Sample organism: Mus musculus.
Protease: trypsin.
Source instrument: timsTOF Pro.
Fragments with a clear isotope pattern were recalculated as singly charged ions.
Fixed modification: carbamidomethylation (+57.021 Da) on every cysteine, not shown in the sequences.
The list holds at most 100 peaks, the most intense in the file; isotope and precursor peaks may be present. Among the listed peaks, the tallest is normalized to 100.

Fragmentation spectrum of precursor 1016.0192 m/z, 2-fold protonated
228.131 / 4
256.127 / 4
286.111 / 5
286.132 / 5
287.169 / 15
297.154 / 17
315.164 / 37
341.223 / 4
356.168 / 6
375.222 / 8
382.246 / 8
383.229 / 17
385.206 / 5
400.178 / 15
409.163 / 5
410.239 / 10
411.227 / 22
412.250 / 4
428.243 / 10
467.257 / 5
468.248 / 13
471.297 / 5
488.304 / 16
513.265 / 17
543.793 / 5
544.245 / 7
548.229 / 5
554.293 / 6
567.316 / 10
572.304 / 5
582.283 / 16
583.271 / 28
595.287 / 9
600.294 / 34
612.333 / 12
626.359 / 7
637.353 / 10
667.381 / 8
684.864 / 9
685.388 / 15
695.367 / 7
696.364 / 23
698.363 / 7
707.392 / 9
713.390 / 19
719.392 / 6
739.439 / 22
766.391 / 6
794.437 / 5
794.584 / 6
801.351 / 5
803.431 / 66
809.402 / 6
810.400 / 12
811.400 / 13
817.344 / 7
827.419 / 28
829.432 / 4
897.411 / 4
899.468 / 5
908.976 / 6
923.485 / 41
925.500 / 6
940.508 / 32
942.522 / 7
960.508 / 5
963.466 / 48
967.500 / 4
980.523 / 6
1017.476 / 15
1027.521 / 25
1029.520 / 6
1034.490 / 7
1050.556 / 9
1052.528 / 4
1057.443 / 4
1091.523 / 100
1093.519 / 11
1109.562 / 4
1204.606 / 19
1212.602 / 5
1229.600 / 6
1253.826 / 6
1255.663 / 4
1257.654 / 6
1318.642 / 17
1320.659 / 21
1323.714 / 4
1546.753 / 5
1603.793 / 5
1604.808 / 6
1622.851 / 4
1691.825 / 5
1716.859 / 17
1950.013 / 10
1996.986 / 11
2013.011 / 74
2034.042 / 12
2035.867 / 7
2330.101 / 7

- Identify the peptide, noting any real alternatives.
  QSVIGDINIGACPAM[Oxidation]LDLK
Posterior probability: 99%
Lower-ranked matches: none found

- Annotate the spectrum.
  287.169 = a3, 297.154 = b3-H2O, 315.164 = b3, 375.222 = y3, 385.206 = int. VIGD, 400.178 = int. GDIN, 410.239 = b4-H2O, 411.227 = b4-NH3, 428.243 = b4, 467.257 = b5-H2O, 468.248 = b5-NH3, 488.304 = y4, 572.304 = a6, 582.283 = b6-H2O, 583.271 = b6-NH3, 600.294 = b6, 685.388 = a7, 695.367 = b7-H2O, 696.364 = b7-NH3, 713.390 = b7, 803.431 = y7, 809.402 = b8-H2O, 810.400 = b8-NH3, 827.419 = b8, 899.468 = y17-H2O^2, 923.485 = b9-NH3, 940.508 = b9, 963.466 = y8, 1027.521 = y10-CH4SO, 1034.490 = y9, 1050.556 = b11-H2O, 1091.523 = y10, 1204.606 = y11, 1318.642 = y12, 1546.753 = y14, 1603.793 = y15, 1604.808 = y15 iso1, 1716.859 = y16